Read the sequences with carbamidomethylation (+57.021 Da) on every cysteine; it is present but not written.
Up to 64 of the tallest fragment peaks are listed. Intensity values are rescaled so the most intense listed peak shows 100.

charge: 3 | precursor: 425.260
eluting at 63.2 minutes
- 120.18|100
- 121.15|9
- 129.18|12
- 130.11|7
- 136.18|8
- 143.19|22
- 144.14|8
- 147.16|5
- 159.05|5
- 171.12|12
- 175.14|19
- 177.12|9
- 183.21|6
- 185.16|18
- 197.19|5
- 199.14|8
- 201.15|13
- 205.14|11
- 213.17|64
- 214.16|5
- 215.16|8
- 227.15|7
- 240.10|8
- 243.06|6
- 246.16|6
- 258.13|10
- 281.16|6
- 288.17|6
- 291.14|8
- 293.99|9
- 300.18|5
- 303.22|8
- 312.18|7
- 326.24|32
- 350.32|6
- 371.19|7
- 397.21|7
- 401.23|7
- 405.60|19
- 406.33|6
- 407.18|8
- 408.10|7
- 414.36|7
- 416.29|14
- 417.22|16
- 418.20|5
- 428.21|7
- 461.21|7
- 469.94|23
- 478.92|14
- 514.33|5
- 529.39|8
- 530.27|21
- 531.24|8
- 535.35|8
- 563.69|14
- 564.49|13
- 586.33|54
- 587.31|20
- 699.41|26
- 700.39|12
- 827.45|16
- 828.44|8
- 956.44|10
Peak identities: 175.14 -> y1 +R | 303.22 -> y2 +K | 416.29 -> y3 +I | 529.39 -> y4 +L | 586.33 -> y5 +G | 293.99 -> y5++ | 699.41 -> y6 +I | 350.32 -> y6++ | 827.45 -> y7 +Q | 414.36 -> y7++ | 956.44 -> y8 +E | 478.92 -> y8++ | 535.35 -> y9++ +L | 563.69 -> y10++ +G | 205.14 -> b2 +FG | 288.17 -> b5++ +LEQ | 469.94 -> y8-H2O++ | 300.18 -> b3-H2O | 177.12 -> a2 | 120.18 -> F immonium | 587.31 -> y5 13C | 700.39 -> y6 13C | 828.44 -> y7 13C
Leading candidate: FGLEQIGLIKR (0.99)
PTMs: none | Molecular formula: C59H100N16O15 | Matched intensity: 48% | Backbone bonds with an ion: 10 of 10 | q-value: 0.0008 | Observed mass: 1272.758 Da

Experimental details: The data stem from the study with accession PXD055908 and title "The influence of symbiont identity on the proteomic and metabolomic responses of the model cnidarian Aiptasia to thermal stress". Organism(s): Exaiptasia diaphana. Sample conditions: material: host tissue fraction (symbionts removed). The proteins underwent trypsin digestion. The instrument in this experiment was Orbitrap Fusion Lumos; ions were fragmented by HCD. Fragment masses are of low resolution, good to about 0.5 m/z.